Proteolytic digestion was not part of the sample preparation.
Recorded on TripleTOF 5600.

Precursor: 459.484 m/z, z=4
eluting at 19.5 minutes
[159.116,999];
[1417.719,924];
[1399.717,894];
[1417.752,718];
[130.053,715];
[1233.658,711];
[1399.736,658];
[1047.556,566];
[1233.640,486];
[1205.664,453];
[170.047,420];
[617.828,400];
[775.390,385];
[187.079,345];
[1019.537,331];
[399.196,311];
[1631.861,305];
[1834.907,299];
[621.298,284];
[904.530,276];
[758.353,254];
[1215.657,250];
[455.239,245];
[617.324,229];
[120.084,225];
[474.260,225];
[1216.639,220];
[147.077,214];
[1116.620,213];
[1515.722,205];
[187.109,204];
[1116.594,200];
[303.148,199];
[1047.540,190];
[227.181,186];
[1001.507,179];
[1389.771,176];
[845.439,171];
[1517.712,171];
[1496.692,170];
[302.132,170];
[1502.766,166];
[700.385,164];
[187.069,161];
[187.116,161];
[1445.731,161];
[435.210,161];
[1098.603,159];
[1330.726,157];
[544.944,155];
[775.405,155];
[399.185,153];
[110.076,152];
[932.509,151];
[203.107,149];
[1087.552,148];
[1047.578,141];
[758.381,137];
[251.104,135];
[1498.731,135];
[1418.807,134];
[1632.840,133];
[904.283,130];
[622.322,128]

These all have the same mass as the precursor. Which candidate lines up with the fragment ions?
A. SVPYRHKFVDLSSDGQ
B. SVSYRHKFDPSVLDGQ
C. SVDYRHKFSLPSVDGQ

Select C (SVDYRHKFSLPSVDGQ). Totals of matched b and y ions: 3 for A, 3 for B and 10 for C.

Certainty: very high, 99%
Fragment ions:
159.116 → a2
1417.719 → b12
1399.717 → b12-18
130.053 → y1-17
1233.640 → b10
1631.861 → b14
1834.907 → precursor
621.298 → b5
758.353 → b6
1215.657 → b10-18
455.239 → precursor-17^4
617.324 → b10^2
1216.639 → b10-17
147.077 → y1
187.109 → b2
302.132 → b3
187.069 → y2-17
435.210 → b7-17^2
1330.726 → b11
399.185 → int. PSVD
758.381 → y13-18^2
1632.840 → b14 M+1